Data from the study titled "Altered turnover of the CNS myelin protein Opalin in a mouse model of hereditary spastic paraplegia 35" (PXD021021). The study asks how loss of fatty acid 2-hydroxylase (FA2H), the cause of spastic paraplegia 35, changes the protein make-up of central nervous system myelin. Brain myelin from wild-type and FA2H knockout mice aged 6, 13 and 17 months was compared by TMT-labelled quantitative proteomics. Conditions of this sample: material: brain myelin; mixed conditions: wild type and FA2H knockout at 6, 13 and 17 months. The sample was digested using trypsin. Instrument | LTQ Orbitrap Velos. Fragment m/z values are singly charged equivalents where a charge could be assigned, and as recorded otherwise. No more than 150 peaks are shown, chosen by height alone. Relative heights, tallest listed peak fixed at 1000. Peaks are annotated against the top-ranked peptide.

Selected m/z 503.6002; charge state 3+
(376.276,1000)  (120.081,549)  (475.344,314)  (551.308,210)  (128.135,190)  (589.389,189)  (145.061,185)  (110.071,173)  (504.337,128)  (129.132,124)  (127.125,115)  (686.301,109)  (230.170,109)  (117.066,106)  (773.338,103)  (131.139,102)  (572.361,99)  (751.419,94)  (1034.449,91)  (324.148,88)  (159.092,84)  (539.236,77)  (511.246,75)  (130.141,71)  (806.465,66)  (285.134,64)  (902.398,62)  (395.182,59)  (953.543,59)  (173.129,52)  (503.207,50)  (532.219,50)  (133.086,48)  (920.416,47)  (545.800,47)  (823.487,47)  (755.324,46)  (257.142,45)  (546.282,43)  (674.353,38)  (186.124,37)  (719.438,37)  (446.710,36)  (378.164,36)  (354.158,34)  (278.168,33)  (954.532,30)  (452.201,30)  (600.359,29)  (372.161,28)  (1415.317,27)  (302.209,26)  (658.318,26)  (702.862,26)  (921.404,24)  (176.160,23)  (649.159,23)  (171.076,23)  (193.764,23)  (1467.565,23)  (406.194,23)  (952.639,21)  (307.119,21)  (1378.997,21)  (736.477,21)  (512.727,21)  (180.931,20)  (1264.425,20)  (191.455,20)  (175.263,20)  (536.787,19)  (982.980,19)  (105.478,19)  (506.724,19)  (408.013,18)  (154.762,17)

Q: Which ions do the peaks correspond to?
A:
m/z 110.071: imm(H)
m/z 117.066: a2
m/z 120.081: imm(F)
m/z 127.125: reporter ion
m/z 128.135: reporter ion
m/z 129.132: reporter ion
m/z 130.141: reporter ion
m/z 131.139: reporter ion
m/z 145.061: b2
m/z 159.092: imm(W)
m/z 230.170: whole tag
m/z 257.142: internal-HF-CO
m/z 285.134: internal-HF
m/z 324.148: internal-WH
m/z 376.276: y1
m/z 378.164: b7-H2O++
m/z 395.182: internal-AWH
m/z 452.201: internal-GAWH
m/z 475.344: y2
m/z 539.236: b5
m/z 545.800: y7-NH3++
m/z 572.361: y3-NH3
m/z 589.389: y3
m/z 674.353: y9-NH3++
m/z 686.301: b6
m/z 702.862: y10-NH3++
m/z 755.324: b7-H2O
m/z 773.338: b7
m/z 806.465: y5-NH3
m/z 823.487: y5
m/z 902.398: b8-H2O
m/z 1034.449: b9

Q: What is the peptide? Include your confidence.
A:
* SGAWHFSFNVK(tmt), probability 99%

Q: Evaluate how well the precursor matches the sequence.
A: The error is +0.8 ppm relative to the theoretical m/z of 503.5998.

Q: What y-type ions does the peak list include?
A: y1, y2, y3 and y5.

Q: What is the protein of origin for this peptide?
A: Band 4.1-like protein 3 (Epb41l3, Q9WV92), residues 185 to 195; number of other genes with the same peptide: 1.

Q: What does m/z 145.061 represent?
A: The identity of the m/z 145.061 peak is b2: the first 2 residues (SG), charge 1+.